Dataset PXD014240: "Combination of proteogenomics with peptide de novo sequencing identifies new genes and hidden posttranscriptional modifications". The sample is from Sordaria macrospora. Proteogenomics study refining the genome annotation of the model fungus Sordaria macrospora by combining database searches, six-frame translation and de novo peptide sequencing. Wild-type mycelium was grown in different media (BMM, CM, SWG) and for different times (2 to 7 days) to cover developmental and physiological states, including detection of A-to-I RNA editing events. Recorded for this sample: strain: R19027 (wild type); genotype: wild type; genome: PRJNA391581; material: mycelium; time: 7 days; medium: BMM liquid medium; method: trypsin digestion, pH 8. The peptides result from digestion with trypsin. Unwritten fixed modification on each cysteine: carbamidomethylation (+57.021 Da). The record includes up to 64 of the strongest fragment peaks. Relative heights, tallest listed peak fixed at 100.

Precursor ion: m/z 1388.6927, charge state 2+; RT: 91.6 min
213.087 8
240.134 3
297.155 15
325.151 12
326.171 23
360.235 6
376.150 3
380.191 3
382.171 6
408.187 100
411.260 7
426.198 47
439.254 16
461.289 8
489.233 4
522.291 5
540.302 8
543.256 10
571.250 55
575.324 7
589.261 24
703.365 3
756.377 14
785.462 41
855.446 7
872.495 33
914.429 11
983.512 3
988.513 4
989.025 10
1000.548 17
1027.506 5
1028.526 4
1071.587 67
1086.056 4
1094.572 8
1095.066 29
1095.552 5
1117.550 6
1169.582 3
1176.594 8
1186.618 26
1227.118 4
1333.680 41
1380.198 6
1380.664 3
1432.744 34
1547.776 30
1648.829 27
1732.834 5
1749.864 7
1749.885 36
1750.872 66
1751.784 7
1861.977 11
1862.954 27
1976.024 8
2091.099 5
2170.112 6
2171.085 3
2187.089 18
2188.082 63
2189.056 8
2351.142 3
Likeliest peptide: (-17.03)-QGGVTYPDLITTDVFDAQSPLNTGKR, 0.99
Modified residues: cyclisation to pyroglutamate on the N-terminus | Calculated monoisotopic mass: 2775.3715 Da | Precursor mass error: -0.2 ppm | Intensity explained: 72%
Marked peaks: 213.087 int PD; 297.155 a4; 325.151 b4; 326.171 int PDL; 360.235 y3; 376.150 int YPD; 408.187 b5-H2O; 426.198 b5; 439.254 int PDLI; 461.289 y4; 489.233 int YPDL; 540.302 int PDLIT; 571.250 b6-H2O; 575.324 y5; 589.261 b6; 785.462 y7; 872.495 y8; 914.429 b9; 983.512 y9-NH3; 988.513 y18²⁺; 1000.548 y9; 1027.506 b10; 1071.587 y10; 1086.056 y20-NH3²⁺; 1094.572 y20²⁺; 1169.582 y11-NH3; 1186.618 y11; 1333.680 y12; 1380.198 parent-NH3²⁺; 1432.744 y13; 1547.776 y14; 1648.829 y15; 1732.834 y16-NH3; 1749.885 y16; 1862.954 y17; 1976.024 y18; 2091.099 y19; 2170.112 y20-H2O; 2171.085 y20-NH3